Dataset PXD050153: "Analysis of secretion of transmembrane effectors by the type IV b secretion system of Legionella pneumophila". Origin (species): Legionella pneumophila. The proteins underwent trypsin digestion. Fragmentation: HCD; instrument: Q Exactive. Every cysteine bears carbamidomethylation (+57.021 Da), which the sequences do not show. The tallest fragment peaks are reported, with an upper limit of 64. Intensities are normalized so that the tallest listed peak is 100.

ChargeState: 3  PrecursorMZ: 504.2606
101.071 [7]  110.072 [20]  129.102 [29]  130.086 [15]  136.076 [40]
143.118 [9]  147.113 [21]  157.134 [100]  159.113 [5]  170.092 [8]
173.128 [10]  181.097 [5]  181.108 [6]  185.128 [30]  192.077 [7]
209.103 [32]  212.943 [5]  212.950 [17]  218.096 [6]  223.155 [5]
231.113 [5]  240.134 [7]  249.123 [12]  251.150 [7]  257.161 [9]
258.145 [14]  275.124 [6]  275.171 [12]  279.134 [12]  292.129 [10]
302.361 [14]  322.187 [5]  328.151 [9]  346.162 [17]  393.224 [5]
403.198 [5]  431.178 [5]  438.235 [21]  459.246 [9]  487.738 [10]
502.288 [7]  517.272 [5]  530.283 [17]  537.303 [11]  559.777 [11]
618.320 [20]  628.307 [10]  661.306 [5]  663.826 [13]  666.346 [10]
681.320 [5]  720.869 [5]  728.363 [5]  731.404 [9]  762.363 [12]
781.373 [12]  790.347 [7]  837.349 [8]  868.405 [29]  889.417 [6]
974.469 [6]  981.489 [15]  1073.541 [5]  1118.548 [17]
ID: ALAHHISDEVYQK (confident)
Formula: C67H103N19O21
Calculated mass: 1509.7576 Da
Share of listed intensity explained: 73%
Backbone bonds with an ion: 11 of 12
Species: Legionella pneumophila
Stretches of unproven order: A1-L2
Peak assignments: 101.071 immonium Q, 110.072 immonium H, 129.102 y(1)-H2O, 130.086 y(1)-NH3, 136.076 immonium Y, 147.113 y(1), 157.134 a(2), 181.108 int. AH-CO, 185.128 b(2), 209.103 int. AH, 223.155 int. HI-CO, 251.150 int. HI, 257.161 y(2)-H2O, 258.145 y(2)-NH3, 275.124 int. HH, 275.171 y(2), 292.129 int. YQ, 322.187 b(6)²⁺, 346.162 int. AHH, 393.224 b(4), 431.178 int. SDEV, 438.235 y(3), 459.246 int. LAHH, 487.738 b(9)²⁺, 502.288 a(5), 530.283 b(5), 537.303 y(4), 559.777 y(9)²⁺, 628.307 y(10)²⁺, 663.826 y(11)²⁺, 666.346 y(5), 781.373 y(6), 868.405 y(7), 974.469 b(9), 981.489 y(8), 1073.541 b(10), 1118.548 y(9)